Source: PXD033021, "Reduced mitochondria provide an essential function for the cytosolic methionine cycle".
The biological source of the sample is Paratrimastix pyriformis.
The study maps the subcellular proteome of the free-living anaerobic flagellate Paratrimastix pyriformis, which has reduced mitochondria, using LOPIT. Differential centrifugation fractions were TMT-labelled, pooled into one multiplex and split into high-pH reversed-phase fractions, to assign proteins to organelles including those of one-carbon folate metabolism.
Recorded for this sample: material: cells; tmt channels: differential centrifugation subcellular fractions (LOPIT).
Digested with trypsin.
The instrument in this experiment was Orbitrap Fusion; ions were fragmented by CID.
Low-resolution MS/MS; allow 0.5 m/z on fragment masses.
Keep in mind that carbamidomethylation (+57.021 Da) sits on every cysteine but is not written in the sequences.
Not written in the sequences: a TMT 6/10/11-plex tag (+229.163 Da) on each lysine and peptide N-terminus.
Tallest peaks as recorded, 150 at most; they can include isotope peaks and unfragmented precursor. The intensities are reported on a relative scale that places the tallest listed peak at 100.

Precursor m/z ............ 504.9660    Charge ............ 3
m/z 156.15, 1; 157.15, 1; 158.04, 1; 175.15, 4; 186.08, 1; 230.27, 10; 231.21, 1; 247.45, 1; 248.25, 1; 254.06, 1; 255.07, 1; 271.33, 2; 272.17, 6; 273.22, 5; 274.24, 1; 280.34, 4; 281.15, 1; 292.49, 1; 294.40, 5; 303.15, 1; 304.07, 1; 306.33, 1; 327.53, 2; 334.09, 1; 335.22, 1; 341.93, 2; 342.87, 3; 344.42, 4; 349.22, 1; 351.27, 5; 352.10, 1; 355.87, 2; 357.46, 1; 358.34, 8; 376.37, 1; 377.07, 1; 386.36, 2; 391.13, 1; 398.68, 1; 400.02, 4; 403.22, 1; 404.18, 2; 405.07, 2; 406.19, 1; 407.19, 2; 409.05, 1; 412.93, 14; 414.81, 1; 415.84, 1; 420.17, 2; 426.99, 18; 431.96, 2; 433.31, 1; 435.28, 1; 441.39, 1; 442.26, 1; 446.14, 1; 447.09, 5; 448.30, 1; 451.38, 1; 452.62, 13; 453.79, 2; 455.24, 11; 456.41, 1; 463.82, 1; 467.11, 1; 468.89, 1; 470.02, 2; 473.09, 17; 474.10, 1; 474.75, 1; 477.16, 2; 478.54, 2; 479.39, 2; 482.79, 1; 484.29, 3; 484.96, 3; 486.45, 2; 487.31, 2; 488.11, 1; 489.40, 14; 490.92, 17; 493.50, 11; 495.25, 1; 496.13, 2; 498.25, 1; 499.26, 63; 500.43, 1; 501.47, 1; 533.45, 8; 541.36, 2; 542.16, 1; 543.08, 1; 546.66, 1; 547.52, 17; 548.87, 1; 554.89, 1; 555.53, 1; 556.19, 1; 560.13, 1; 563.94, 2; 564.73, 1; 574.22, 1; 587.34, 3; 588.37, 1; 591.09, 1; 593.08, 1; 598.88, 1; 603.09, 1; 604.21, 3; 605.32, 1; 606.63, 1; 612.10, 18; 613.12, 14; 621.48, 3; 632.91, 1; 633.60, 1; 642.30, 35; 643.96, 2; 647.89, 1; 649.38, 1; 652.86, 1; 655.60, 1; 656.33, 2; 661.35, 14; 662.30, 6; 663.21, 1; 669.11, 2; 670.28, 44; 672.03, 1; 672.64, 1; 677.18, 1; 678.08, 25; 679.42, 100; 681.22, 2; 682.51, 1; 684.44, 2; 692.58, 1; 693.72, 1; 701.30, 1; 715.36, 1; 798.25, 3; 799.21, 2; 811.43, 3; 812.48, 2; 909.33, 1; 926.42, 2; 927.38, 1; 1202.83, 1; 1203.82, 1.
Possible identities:
#1 KQHGAIMNR (prob. 99%)
Molecular formula: C59[13C]8H115N19[15N]2O16S
Calculated monoisotopic mass: 1511.8760 Da
Precursor error: +0.1 ppm
Bonds covered: 6 of 8
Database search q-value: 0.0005
Protein match: Actin-binding protein F (PAPYR_115, A0ABQ8UXR4)
Residues: 188-196
Protein's organism: Paratrimastix pyriformis
Measured neutral mass: 1511.876 Da
Order not shown by the fragments: K1-Q2, M7-N8
Ion assignments:
  175.15 y1
  533.45 y4
  661.35 y6
  798.25 y7
  400.02 y7 2+
  358.34 b2 2+
  426.99 b3 2+
  455.24 b4 2+
  490.92 b5 2+
  547.52 b6 2+
  670.28 b8 2+
  272.17 y2-NH3
  499.26 precursor-H2O 3+
  662.30 y6 iso1
  799.21 y7 iso1